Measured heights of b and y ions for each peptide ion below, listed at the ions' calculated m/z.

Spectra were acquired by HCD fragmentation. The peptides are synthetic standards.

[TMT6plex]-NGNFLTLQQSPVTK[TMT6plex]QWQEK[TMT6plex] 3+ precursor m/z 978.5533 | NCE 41
#1 (662.346,999) [b4]
#2 (515.278,969) [b3]
#3 (876.478,849) [b6]
#4 (775.430,809) [b5]
#5 (376.276,569) [y1]
#6 (819.456,450) [y4]
#7 (344.213,420) [b1]
#8 (505.318,380) [y2]
#9 (633.377,320) [y3]
#10 (989.562,260) [b7]
#11 (401.235,250) [b2]
#12 (947.515,240) [y5]
#13 (1117.620,240) [b8]
#14 (801.474,190) [y9^2+]
#15 (703.414,110) [y7^2+]
#16 (1245.679,90) [b9]
#17 (1405.820,80) [y7]

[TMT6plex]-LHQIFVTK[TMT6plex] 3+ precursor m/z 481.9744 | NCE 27
#1 (304.690,999) [b3^2+]
#2 (477.323,669) [y2]
#3 (361.232,659) [b4^2+]
#4 (723.460,440) [y4]
#5 (576.392,420) [y3]
#6 (434.766,400) [b5^2+]
#7 (480.313,250) [b2]
#8 (608.372,190) [b3]
#9 (376.276,160) [y1]
#10 (721.456,80) [b4]
#11 (484.300,70) [b6^2+]
#12 (836.544,50) [y5]
#13 (362.234,40) [y4^2+]
#14 (240.660,20) [b2^2+]
#15 (343.254,20) [b1]
#16 (868.524,20) [b5]
#17 (288.700,10) [y3^2+]
#18 (482.805,10) [y6^2+]
#19 (534.824,10) [b7^2+]

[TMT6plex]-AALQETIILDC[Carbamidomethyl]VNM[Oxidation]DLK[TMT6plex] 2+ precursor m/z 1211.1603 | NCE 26
#1 (489.360,999) [y2]
#2 (956.561,845) [b7]
#3 (1069.646,845) [b8]
#4 (742.430,538) [b5]
#5 (843.477,538) [b6]
#6 (1297.756,538) [b10]
#7 (376.276,461) [y1]
#8 (485.328,461) [b3]
#9 (613.387,461) [b4]
#10 (1182.729,461) [b9]
#11 (372.244,384) [b2]
#12 (1124.564,384) [y7]
#13 (1352.675,384) [y9]
#14 (1465.759,384) [y10]
#15 (1239.591,307) [y8]
#16 (301.207,230) [b1]
#17 (865.465,230) [y5]
#18 (604.387,154) [y3]
#19 (1679.891,154) [y12]
#20 (1457.787,77) [b11]
#21 (1556.856,77) [b12]
#22 (1578.843,77) [y11]
#23 (1808.934,77) [y13]
#24 (1932.961,77) [b15]

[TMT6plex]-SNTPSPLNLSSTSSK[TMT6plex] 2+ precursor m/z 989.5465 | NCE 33
#1 (532.293,999) [b3]
#2 (431.245,478) [b2]
#3 (716.378,369) [b5]
#4 (825.452,348) [y6]
#5 (376.276,326) [y1]
#6 (317.202,282) [b1]
#7 (463.308,261) [y2]
#8 (550.340,261) [y3]
#9 (1262.715,239) [y10]
#10 (738.419,217) [y5]
#11 (1446.800,217) [y12]
#12 (651.387,152) [y4]
#13 (938.536,152) [y7]
#14 (1052.578,152) [y8]
#15 (1040.557,130) [b8]
#16 (926.514,109) [b7]
#17 (1153.641,87) [b9]
#18 (723.904,65) [y12^2+]
#19 (631.861,43) [y10^2+]
#20 (1240.673,43) [b10]
#21 (1349.747,43) [y11]
#22 (1165.663,22) [y9]
#23 (1327.706,22) [b11]
#24 (1428.753,22) [b12]

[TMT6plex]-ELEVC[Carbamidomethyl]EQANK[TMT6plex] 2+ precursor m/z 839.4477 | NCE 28
#1 (601.339,999) [b3]
#2 (359.213,799) [b1]
#3 (978.488,689) [y6]
#4 (700.408,629) [b4]
#5 (490.319,480) [y2]
#6 (472.297,440) [b2]
#7 (689.414,440) [y4]
#8 (1077.556,440) [y7]
#9 (376.276,430) [y1]
#10 (1319.683,430) [y9]
#11 (561.356,410) [y3]
#12 (989.481,380) [b6]
#13 (1206.599,350) [y8]
#14 (818.457,300) [y5]
#15 (1188.577,250) [b8]
#16 (860.439,220) [b5]
#17 (1117.540,210) [b7]
#18 (1302.620,170) [b9]

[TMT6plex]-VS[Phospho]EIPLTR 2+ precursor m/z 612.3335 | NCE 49
#1 (175.119,999) [y1]
#2 (486.303,450) [y4]
#3 (329.239,310) [b1]
#4 (599.388,300) [y5]
#5 (276.167,160) [y2]
#6 (625.280,60) [b3]
#7 (728.430,60) [y6]
#8 (389.251,40) [y3]
#9 (738.364,40) [b4]
#10 (496.237,20) [b2]

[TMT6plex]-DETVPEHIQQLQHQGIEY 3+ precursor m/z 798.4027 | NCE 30
#1 (519.259,999) [b7^2+]
#2 (674.356,529) [b4]
#3 (900.451,480) [b6]
#4 (824.431,400) [b12^2+]
#5 (703.859,330) [b10^2+]
#6 (639.830,310) [b9^2+]
#7 (760.401,260) [b11^2+]
#8 (575.801,250) [b8^2+]
#9 (746.347,170) [y6]
#10 (892.960,160) [b13^2+]
#11 (575.287,140) [b3]
#12 (985.500,120) [b15^2+]
#13 (747.378,100) [y12^2+]
#14 (1042.042,100) [b16^2+]
#15 (956.989,90) [b14^2+]
#16 (1037.510,80) [b7]
#17 (1243.607,70) [y10]
#18 (345.197,60) [b1]
#19 (609.288,60) [y5]
#20 (987.489,60) [y8]
#21 (1115.548,50) [y9]
#22 (1356.691,50) [y11]
#23 (182.081,40) [y1]
#24 (311.124,40) [y2]
#25 (474.240,40) [b2]
#26 (1150.594,40) [b8]
#27 (860.426,30) [y14^2+]
#28 (874.405,30) [y7]
#29 (1106.563,30) [b17^2+]
#30 (424.208,20) [y3]

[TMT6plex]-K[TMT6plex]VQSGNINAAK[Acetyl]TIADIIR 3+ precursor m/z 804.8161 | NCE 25
#1 (685.911,999) [b9^2+]
#2 (806.483,809) [b11^2+]
#3 (593.371,749) [b7^2+]
#4 (650.393,709) [b8^2+]
#5 (721.430,619) [b10^2+]
#6 (801.483,490) [y7]
#7 (1006.581,460) [b15^2+]
#8 (857.007,350) [b12^2+]
#9 (1113.663,290) [y10]
#10 (700.435,280) [y6]
#11 (401.287,260) [y3]
#12 (536.829,240) [b6^2+]
#13 (1042.625,230) [y9]
#14 (587.351,210) [y5]
#15 (971.588,210) [y8]
#16 (1227.706,210) [y11]
#17 (175.119,130) [y1]

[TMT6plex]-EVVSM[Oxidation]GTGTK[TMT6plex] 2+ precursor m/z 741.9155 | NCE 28
#1 (557.350,999) [b3]
#2 (359.213,974) [b1]
#3 (458.281,974) [b2]
#4 (692.414,524) [y5]
#5 (926.481,450) [y7]
#6 (376.276,425) [y1]
#7 (534.345,300) [y3]
#8 (644.382,300) [b4]
#9 (1025.550,225) [y8]
#10 (791.417,200) [b5]
#11 (635.393,150) [y4]
#12 (477.323,125) [y2]
#13 (839.449,125) [y6]
#14 (949.486,75) [b7]
#15 (1107.555,75) [b9]
#16 (562.813,50) [y9^2+]
#17 (848.439,50) [b6]

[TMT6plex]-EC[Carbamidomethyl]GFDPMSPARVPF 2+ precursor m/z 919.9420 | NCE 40
#1 (1001.524,999) [y9]
#2 (838.360,949) [b5]
#3 (359.213,270) [b1]
#4 (263.139,210) [y2]
#5 (576.265,140) [b3]
#6 (723.333,130) [b4]
#7 (519.243,120) [b2]
#8 (686.398,100) [y6]
#9 (739.342,70) [b11^2+]
#10 (1066.453,70) [b7]
#11 (773.430,60) [y7]
#12 (1153.486,50) [b8]
#13 (935.413,40) [b6]
#14 (518.309,30) [y4]
#15 (904.471,20) [y8]
#16 (1321.575,20) [b10]
#17 (1480.671,20) [y13]
#18 (362.207,10) [y3]
#19 (589.346,10) [y5]

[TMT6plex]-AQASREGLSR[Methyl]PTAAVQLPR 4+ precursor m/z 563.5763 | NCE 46
#1 (429.266,999) [b2]
#2 (175.119,859) [y1]
#3 (301.207,689) [b1]
#4 (272.172,599) [y2]
#5 (500.303,549) [b3]
#6 (513.314,529) [y4]
#7 (547.307,430) [b14^3+]
#8 (952.557,320) [y9]
#9 (683.420,290) [y6]
#10 (385.256,280) [y3]
#11 (565.312,280) [b9^2+]
#12 (465.254,270) [b7^2+]
#13 (521.796,270) [b8^2+]
#14 (372.222,250) [b5^2+]
#15 (754.457,250) [y7]
#16 (623.016,240) [b16^3+]
#17 (612.383,230) [y5]
#18 (754.931,220) [y14^2+]
#19 (587.335,210) [b4]
#20 (580.330,200) [b15^3+]
#21 (690.410,200) [y13^2+]
#22 (605.357,140) [y11^2+]
#23 (523.628,120) [b13^3+]
#24 (820.458,120) [b14^2+]
#25 (855.505,120) [y8]
#26 (436.743,100) [b6^2+]
#27 (466.267,90) [b11^3+]
#28 (869.992,80) [b15^2+]
#29 (784.939,60) [b13^2+]
#30 (661.899,50) [y12^2+]
#31 (934.021,50) [b16^2+]
#32 (872.479,40) [b6]
#33 (650.370,30) [b10^2+]
#34 (651.033,30) [y18^3+]
#35 (1129.616,30) [b9]
#36 (136.589,20) [y2^2+]
#37 (193.132,20) [y3^2+]
#38 (433.916,20) [b10^3+]

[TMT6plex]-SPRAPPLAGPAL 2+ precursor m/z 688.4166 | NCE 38
#1 (300.192,999) [y3]
#2 (317.202,599) [b1]
#3 (538.824,390) [b9^2+]
#4 (357.213,340) [y4]
#5 (474.795,260) [b7^2+]
#6 (570.356,230) [b3]
#7 (1076.641,220) [b9]
#8 (735.440,210) [y8]
#9 (587.351,200) [b10^2+]
#10 (641.393,190) [b4]
#11 (203.139,180) [y2]
#12 (510.314,180) [b8^2+]
#13 (1059.631,180) [y11]
#14 (418.253,160) [b6^2+]
#15 (1019.620,140) [b8]
#16 (948.583,130) [b7]
#17 (622.869,120) [b11^2+]
#18 (428.250,70) [y5]
#19 (132.102,60) [y1]
#20 (638.387,60) [y7]
#21 (530.319,40) [y11^2+]
#22 (738.446,20) [b5]
#23 (806.477,20) [y9]
#24 (835.499,20) [b6]

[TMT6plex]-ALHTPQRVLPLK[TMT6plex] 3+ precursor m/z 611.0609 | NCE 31
#1 (586.413,999) [y3]
#2 (301.207,333) [b1]
#3 (376.276,333) [y1]
#4 (517.309,333) [b7^2+]
#5 (652.398,333) [b4]
#6 (709.446,333) [y10^2+]
#7 (765.988,333) [y11^2+]

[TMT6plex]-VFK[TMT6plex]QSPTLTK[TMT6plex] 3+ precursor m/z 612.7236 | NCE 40
#1 (788.508,999) [y5]
#2 (376.276,699) [y1]
#3 (477.323,629) [y2]
#4 (329.239,619) [b1]
#5 (524.831,609) [b5^2+]
#6 (875.540,500) [y6]
#7 (754.466,440) [y9^2+]
#8 (481.315,430) [b4^2+]
#9 (623.882,380) [b7^2+]
#10 (590.407,370) [y3]
#11 (417.286,320) [b3^2+]
#12 (691.455,290) [y4]
#13 (476.307,250) [b2]
#14 (680.424,230) [b8^2+]
#15 (1003.599,200) [y7]
#16 (680.932,190) [y8^2+]
#17 (961.624,170) [b4]
#18 (1048.656,140) [b5]
#19 (833.565,120) [b3]
#20 (730.948,60) [b9^2+]
#21 (573.358,50) [b6^2+]
#22 (394.758,40) [y5^2+]